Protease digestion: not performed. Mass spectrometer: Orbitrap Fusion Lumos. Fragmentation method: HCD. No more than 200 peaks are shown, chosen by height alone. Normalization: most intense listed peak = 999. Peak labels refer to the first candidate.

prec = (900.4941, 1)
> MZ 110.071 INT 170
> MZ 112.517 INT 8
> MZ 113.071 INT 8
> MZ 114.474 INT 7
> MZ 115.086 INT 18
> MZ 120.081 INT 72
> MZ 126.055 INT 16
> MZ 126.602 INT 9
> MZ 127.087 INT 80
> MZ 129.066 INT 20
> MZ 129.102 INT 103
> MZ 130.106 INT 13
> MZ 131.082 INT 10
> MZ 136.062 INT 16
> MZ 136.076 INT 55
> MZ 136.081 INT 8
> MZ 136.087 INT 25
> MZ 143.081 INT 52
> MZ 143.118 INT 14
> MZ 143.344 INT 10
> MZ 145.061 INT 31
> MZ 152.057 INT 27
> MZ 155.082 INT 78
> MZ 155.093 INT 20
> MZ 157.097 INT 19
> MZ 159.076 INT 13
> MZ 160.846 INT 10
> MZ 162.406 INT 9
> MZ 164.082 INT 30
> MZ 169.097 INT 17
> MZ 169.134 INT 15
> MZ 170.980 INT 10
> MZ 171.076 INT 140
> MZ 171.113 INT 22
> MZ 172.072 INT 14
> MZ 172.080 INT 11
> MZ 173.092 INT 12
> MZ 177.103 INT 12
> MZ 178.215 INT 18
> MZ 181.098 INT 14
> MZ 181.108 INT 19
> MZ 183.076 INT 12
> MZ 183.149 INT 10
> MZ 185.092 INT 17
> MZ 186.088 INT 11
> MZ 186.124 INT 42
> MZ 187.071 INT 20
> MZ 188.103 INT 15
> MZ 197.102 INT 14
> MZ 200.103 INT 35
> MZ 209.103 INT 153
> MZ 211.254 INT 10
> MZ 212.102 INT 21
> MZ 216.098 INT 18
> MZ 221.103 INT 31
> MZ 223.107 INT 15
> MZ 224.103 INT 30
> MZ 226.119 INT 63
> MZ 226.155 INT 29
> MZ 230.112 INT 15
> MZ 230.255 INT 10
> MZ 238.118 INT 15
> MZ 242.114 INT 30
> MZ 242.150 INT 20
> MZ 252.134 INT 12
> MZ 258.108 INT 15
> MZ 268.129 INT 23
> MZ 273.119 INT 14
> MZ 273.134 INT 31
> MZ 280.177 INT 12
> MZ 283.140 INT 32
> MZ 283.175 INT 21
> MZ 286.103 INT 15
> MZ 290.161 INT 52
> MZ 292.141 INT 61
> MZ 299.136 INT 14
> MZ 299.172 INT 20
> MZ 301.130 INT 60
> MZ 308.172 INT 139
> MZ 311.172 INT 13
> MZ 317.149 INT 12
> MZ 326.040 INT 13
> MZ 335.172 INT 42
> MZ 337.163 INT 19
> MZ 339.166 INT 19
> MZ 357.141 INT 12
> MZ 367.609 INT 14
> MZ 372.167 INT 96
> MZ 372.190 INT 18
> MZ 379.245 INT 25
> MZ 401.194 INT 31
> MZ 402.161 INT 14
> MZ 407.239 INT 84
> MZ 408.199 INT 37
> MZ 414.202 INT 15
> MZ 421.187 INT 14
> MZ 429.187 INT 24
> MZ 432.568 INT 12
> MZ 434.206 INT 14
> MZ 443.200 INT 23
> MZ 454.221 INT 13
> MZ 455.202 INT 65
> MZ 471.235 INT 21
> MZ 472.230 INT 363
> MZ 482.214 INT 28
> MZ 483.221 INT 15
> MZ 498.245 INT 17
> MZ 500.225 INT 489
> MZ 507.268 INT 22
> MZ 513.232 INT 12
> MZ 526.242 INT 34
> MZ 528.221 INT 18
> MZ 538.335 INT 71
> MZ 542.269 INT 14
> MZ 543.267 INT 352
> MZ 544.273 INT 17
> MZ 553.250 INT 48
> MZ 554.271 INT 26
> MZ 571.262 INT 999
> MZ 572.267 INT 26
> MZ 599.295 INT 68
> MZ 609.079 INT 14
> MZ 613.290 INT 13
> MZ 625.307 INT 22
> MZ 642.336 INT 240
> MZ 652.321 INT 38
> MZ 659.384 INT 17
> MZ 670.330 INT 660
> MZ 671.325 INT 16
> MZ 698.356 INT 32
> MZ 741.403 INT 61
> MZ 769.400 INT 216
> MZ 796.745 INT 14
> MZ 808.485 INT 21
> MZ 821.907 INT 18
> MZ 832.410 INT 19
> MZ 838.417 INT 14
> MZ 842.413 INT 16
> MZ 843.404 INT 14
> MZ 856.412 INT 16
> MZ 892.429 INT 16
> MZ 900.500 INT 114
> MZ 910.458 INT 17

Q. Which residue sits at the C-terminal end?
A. Leucine or isoleucine (L/I).

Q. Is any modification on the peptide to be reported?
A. No modifications to list.

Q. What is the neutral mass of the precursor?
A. 899.487 Da. Working: subtract the proton mass 1.00728 from the m/z, then multiply by 1.

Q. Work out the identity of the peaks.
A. immonium H 110.071; b_2 129.066; immonium Y 136.076; internal-AV-CO 143.118; internal-AV 171.113; internal-HA-CO 181.108; b_3 200.103; internal-HA 209.103; internal-YH-CO 273.134; internal-YH 301.130; internal-HAV 308.172; internal-AYH 372.167; internal-HAVV 407.239; internal-GAYH 429.187; internal-AYHA 443.200; internal-YHAV 471.235; a_5 472.230; b_5-H2O 482.214; b_5-H2O M+1 483.221; b_5 500.225; y_5 538.335; a_6 543.267; a_6 M+1 544.273; b_6-H2O 553.250; b_6 571.262; b_6 M+1 572.267; a_7 642.336; b_7-H2O 652.321; b_7 670.330; a_8 741.403; b_8 769.400

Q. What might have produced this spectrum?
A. AGAYHAVVL
Confidence: almost certain, 99%
Alternative assignments: none

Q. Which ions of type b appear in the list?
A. b2, b3, b5, b6, b7 and b8.

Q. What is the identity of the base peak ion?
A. The peak at m/z 571.262 is assigned to b_6, which represents the first 6 residues (AGAYHA), charge 1+.

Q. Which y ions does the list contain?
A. y5.